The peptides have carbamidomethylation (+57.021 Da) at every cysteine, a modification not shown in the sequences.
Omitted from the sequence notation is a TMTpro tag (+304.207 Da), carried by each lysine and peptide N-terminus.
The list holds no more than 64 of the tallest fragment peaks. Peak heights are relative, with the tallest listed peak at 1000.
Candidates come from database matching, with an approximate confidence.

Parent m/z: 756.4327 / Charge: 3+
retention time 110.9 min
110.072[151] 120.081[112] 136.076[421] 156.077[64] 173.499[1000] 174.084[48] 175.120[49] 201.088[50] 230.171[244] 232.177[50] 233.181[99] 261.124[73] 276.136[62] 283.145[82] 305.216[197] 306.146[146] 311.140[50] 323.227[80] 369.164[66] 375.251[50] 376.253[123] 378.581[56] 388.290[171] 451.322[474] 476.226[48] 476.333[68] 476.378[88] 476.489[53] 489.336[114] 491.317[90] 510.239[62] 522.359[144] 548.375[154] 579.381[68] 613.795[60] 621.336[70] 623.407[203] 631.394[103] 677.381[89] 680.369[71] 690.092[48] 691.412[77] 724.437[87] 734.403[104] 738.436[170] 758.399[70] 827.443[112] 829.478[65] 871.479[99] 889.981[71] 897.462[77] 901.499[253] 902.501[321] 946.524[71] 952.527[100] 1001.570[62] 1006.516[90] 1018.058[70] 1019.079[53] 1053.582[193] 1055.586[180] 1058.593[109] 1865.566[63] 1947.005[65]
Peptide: ALMAAEDKYSQK (99%)
Modifications: only the fixed ones
Formula: C82[13C]21H170N18[15N]6O29S
Calculated mass: 2266.2813 Da
Precursor mass error: -2.2 ppm
Cleavages seen: 7 of 11
Order not shown by the fragments: M3-A4, A5-D7, Y9-S10
Peak annotations: y1 = 451.322; y2 = 579.381; y4 = 829.478; y5++ = 631.394; y10++ = 889.981; y11++ = 946.524; b1 = 376.253; b2 = 489.336; b4 = 691.412; b7 = 1006.516; int(EDK) = 677.381; immonium Y = 136.076; cleaved tag = 305.216

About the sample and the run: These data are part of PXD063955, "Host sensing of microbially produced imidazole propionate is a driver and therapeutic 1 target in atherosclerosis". Source species: Mus musculus. The peptides come from proteins digested with trypsin. Fragmentation by HCD; spectra measured on Orbitrap Fusion.